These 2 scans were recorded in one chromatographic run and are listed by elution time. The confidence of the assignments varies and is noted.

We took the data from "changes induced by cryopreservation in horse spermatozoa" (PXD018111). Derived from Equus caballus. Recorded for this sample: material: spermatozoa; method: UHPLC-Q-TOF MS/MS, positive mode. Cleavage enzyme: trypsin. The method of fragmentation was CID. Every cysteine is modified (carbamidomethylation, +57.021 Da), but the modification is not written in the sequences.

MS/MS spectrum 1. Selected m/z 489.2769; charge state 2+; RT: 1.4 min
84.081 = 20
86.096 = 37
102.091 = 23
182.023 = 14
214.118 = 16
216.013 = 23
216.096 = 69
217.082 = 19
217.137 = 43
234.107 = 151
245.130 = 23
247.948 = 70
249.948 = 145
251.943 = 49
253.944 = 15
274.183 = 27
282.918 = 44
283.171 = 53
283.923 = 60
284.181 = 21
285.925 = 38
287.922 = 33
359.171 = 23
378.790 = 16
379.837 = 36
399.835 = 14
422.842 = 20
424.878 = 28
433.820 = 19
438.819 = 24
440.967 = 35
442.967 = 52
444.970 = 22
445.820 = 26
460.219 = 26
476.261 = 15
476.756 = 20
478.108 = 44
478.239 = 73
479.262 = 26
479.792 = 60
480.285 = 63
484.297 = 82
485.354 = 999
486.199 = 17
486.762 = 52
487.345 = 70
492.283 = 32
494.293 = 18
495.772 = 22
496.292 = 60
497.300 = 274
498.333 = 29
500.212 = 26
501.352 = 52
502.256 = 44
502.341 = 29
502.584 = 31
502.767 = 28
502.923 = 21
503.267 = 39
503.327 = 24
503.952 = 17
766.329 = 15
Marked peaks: no ion series assigned
Possible identities: no confident match

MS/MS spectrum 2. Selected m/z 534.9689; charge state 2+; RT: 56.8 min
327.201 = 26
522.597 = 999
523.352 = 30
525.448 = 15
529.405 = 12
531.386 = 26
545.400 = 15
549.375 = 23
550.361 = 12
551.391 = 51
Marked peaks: no ion series assigned
Possible identities: unknown